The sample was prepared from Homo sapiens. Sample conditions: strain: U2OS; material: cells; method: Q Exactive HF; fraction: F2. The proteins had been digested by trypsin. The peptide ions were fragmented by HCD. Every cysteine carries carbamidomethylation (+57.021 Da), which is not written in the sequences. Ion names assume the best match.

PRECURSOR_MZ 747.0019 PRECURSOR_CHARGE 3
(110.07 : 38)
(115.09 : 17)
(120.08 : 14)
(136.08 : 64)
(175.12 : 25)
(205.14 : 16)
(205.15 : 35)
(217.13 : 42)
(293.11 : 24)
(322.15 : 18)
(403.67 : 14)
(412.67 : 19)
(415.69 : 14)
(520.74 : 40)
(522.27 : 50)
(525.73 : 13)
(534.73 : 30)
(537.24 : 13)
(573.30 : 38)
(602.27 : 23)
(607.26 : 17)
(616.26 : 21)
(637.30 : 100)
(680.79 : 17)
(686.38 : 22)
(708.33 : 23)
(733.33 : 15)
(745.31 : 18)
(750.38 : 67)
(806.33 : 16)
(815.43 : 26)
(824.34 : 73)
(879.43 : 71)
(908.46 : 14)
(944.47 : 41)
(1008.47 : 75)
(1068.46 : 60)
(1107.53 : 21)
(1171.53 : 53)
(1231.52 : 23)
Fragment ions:
175.12  y1
322.15  y2
522.27  y4
637.30  y5
750.38  y6
879.43  y7
1008.47  y8
1171.53  y9
708.33  y11^2
824.34  b8
412.67  b8^2
1068.46  b10
534.73  b10^2
1231.52  b11
616.26  b11^2
680.79  b12^2
745.31  b13^2
573.30  y5-64
686.38  y6-64
815.43  y7-64
944.47  y8-64
1107.53  y9-64
806.33  b8-18
403.67  b8-18^2
525.73  b10-18^2
607.26  b11-18^2
293.11  internal-YE
537.24  internal-PFYE
110.07  Imm-H
120.08  Imm-F
136.08  Imm-Y
Ranking: {"SSHPPGTCPFYEELDSLM[Oxidation]R": "firm, 99%"}
Modified residues: oxidation on M18
Theoretical neutral mass: 2237.9722 Da
Error: +5.2 ppm
Backbone bonds with an ion: 9 of 18
From protein: Zinc finger and SCAN domain-containing protein 20 (ZSCAN20, P17040)
Residues: 552-570
Species: Homo sapiens
Order not shown by the fragments: S1-C8, P9-F10, S16-L17